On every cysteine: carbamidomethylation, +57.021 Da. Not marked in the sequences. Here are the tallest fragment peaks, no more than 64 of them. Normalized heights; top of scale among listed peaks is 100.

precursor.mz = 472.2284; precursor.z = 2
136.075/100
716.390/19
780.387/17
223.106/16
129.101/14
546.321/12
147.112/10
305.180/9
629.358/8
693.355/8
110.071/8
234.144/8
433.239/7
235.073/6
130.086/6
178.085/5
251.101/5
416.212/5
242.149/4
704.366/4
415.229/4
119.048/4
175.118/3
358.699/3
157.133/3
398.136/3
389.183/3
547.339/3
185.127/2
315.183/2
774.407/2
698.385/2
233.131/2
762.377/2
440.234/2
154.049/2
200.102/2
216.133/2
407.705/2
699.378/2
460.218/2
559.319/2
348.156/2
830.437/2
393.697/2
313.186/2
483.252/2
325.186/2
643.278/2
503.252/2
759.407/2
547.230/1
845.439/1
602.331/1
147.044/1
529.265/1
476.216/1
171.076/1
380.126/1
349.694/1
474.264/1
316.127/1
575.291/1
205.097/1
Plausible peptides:
- YSM(ox)IQASK, probability 99%
Theoretical neutral mass: 942.4481 Da; Precursor error: -6.2 ppm; Bonds covered: 7 of 7; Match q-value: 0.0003; Order not shown by the fragments: none
Ion assignments:
136.075/100 = immonium Y
716.390/19 = y7-CH4SO+
780.387/17 = y7+
223.106/16 = a2+
129.101/14 = y1-H2O+
546.321/12 = y5+
147.112/10 = y1+
305.180/9 = y3+
629.358/8 = y6-CH4SO+
693.355/8 = y6+
110.071/8 = none
234.144/8 = y2+
433.239/7 = y4+
235.073/6 = SM(ox) internal
130.086/6 = y1-NH3+
178.085/5 = none
251.101/5 = b2+
416.212/5 = y4-NH3+
242.149/4 = IQ internal
704.366/4 = none
415.229/4 = y4-H2O+
119.048/4 = none
175.118/3 = none
358.699/3 = none
157.133/3 = none
398.136/3 = b3+
389.183/3 = M(ox)IQ internal
547.339/3 = none
185.127/2 = none
315.183/2 = none
774.407/2 = none
698.385/2 = none
233.131/2 = none
762.377/2 = y7-H2O+
440.234/2 = none
154.049/2 = none
200.102/2 = QA internal
216.133/2 = y2-H2O+
407.705/2 = none
699.378/2 = none
460.218/2 = M(ox)IQA internal
559.319/2 = none
348.156/2 = SM(ox)I internal
830.437/2 = none
393.697/2 = none
313.186/2 = IQA internal
483.252/2 = none
325.186/2 = none
643.278/2 = none
503.252/2 = none
759.407/2 = none
547.230/1 = none
845.439/1 = none
602.331/1 = none
147.044/1 = none
529.265/1 = none
476.216/1 = SM(ox)IQ internal
171.076/1 = none
380.126/1 = b3-H2O+
349.694/1 = none
474.264/1 = none
316.127/1 = none
575.291/1 = none
205.097/1 = none

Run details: The digest was prepared with trypsin. Spectra were acquired by HCD fragmentation; the instrument was Orbitrap Exploris 480.